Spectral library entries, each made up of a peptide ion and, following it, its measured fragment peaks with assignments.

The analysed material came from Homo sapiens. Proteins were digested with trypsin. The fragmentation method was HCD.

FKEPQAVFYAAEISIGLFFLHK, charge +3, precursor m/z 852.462
110.0712 5 immonium H
120.0808 22 immonium F
129.1022 51 y1-H2O
133.0857 6
136.0754 16 immonium Y
147.1123 4 y1
173.1282 6
201.0868 6 internal AE
226.1182 20 internal PQ
266.1602 19 y2-H2O
276.1707 29 b2
284.1708 38 y2
286.1381 6
297.1554 8 internal PQA
311.1379 12 internal FY
337.1509 14
387.2029 5 b3-H2O
396.2234 18 internal PQAV
397.2539 13 y3
405.2126 41 b3
408.1863 6
507.2560 15
531.3129 4 y9(2+)
543.2902 5 internal PQAVF
544.3236 18 y4
545.3171 5
626.8143 5 b11(2+)
627.3184 5 b11(2+) iso1
641.8140 5
654.3299 7
688.3961 6
691.3831 20 y5
691.8411 5
692.3950 4
701.3626 6 b6
706.3480 5
715.3878 6
733.3986 6
782.4218 5 b7-H2O
800.4337 23 b7
804.4780 14 y6
805.4706 6
843.4705 5
861.4965 100 y7
915.5016 5
947.4891 14 b8
974.5792 34 y8
978.4525 5
1061.6105 88 y9
1076.0790 17 y19(2+)
1110.5778 15 b9
1111.5660 4
1174.7063 30 y10
1182.6068 7
1252.6239 7 b11
1253.6539 6
1303.7328 13 y11
1304.7233 14
1374.7755 21 y12
1381.6938 24 b12
1382.6755 16
1445.8125 7 y13
1906.9519 6
2061.6091 5
Match confidence: 99%

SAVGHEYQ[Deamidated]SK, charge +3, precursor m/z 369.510
101.0720 8
102.0560 14 immonium E
105.0670 11
110.0723 49 immonium H
113.0720 6
120.0818 30
129.1032 51 y1-H2O
130.0871 32 y1-NH3
131.0824 100 a2
132.0814 11
136.0764 11 immonium Y
143.1187 19 internal AV-CO
147.1137 35 y1
157.0981 5 internal VG
159.0774 30 b2
159.0926 19
167.0938 8 internal GH-CO
170.0611 40
171.0777 6
171.1140 5 internal AV
173.0934 5 y3-H2O(2+)
175.1202 13
177.1034 5
181.0618 5
187.1455 5
191.1194 5
193.5799 14
195.0888 19 internal GH
199.0727 5
216.0991 10
216.1357 8 y2-H2O
234.1463 42 y2
258.1466 5 b3
267.1108 6 internal HE
294.1580 9 internal VGH
319.1745 5
324.1324 10 internal GHE
329.1364 12
337.1994 8
361.1361 14
363.1902 5 y3
396.6822 39 y6(2+)
407.6730 7
423.2012 6 internal VGHE
425.1928 50 y7(2+)
466.2428 6
474.7275 25 y8(2+)
487.1967 5 internal GHEY
488.2121 14
489.3072 6
503.3221 5
510.2465 7 y9(2+)
523.2657 36
526.2540 12 y4
552.2117 26
559.2200 5 internal HEYQ[Deamidated]
591.2665 6
616.2413 9
634.3010 7
637.2871 6 y5-H2O
655.2966 20 y5
715.3082 5
792.3579 5 y6
849.3789 22 y7
Match confidence: 99%